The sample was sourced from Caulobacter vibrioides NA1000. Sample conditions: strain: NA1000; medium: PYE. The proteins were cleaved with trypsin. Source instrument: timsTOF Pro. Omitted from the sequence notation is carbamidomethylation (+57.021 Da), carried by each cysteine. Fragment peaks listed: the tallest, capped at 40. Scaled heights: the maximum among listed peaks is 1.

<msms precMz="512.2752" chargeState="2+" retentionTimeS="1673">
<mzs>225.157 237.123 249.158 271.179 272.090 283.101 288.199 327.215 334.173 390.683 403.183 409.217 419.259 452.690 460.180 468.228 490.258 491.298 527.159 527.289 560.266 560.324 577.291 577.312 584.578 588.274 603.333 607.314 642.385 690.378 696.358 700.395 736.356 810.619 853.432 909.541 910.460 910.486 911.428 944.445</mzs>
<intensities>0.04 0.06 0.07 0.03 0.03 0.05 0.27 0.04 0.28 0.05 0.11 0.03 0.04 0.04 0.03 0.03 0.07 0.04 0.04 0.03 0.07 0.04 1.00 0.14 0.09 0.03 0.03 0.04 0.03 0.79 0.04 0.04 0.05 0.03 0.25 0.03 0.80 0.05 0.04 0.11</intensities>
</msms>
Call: IGYISSDLR 0.99
PTMs: none
Elemental formula: C45H74N12O15
Error: -3.7 ppm
Share of listed intensity explained: 72%
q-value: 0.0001
Protein match: protein O-GlcNAc transferase (CCNA_01164, A0A0H3C799)
Position in protein: 253-261
Organism: Caulobacter vibrioides
Marked peaks: 577.291 is y5+, 910.460 is y8+, 690.378 is y6+, 334.173 is b3+, 288.199 is y2+, 853.432 is y7+, 490.258 is y4+, 560.266 is y5-NH3+, 237.123 is y4-NH3++, 736.356 is b7+, 271.179 is y2-NH3+